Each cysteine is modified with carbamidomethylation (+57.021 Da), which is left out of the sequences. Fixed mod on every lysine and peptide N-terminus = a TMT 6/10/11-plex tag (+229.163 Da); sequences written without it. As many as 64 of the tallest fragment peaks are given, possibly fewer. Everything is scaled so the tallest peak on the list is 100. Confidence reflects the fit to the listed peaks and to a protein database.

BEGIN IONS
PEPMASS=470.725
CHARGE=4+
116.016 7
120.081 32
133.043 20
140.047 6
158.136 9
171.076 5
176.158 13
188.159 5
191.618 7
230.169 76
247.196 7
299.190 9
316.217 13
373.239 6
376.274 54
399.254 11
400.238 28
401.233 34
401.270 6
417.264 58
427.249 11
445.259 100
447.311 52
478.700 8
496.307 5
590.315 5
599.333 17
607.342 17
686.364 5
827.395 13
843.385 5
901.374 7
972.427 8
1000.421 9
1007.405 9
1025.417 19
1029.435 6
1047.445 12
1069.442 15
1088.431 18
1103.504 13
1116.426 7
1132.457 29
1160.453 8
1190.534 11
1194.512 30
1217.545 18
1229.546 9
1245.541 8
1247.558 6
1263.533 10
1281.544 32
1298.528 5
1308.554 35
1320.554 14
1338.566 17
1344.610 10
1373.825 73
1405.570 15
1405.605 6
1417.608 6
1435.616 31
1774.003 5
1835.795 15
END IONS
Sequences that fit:
  NTPGSFECLCAK and a calcium ion in place of two protons (+37.947 Da), position not fixed by the fragments: 90%
Protein's organism: Nematostella vectensis
Neutral mass: 1878.871 Da
Identified fragments: 376.274: y1 +K, 447.311: y2 +A, 607.342: y3 +C, 1047.445: y6 +E[Cation:Ca]CL, 1194.512: y7 +F, 1281.544: y8 +S, 1338.566: y9 +G, 1435.616: y10 +P, 445.259: b2 +NT, 599.333: b4 +PG, 686.364: b5 +S, 1000.421: b7 +FE[Cation:Ca], 1160.453: b8 +C, 590.315: y3-NH3, 1029.435: y6-H2O, 1263.533: y8-H2O, 1320.554: y9-H2O, 1417.608: y10-H2O, 427.249: b2-H2O, 316.217: a1, 417.264: a2, 972.427: a7, 1132.457: a8, 120.081: imm F, 133.043: imm C(cam), 230.169: whole tag

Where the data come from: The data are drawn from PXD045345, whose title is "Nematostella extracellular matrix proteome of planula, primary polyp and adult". The origin of the sample is Nematostella vectensis. Cleavage enzyme: trypsin. The mass spectrometer used for acquisition was Q Exactive.